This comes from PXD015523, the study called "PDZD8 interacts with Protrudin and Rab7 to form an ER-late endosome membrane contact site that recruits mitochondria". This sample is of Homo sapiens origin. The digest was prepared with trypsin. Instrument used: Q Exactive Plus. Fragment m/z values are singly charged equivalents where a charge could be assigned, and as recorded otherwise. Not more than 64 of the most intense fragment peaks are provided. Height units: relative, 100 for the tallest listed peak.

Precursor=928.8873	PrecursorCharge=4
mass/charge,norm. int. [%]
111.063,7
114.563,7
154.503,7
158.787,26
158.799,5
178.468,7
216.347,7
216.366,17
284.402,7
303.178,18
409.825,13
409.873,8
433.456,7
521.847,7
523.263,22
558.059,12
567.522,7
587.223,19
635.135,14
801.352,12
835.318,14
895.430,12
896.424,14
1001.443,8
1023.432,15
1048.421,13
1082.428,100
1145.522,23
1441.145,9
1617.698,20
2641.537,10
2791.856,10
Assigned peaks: y3 (303.178); y5 (523.263); y8 (895.430); y10 (1145.522); y14 (1617.698); b12 (1082.428); b22(2+) (1048.421); int PSGC[Carbamidomethyl]GQ (587.223)
Best candidate: GGQGHGC[Carbamidomethyl]VSGGQPSGC[Carbamidomethyl]GQPESNPC[Carbamidomethyl]SQSYSQR[Deamidated]GYGAR - 0.60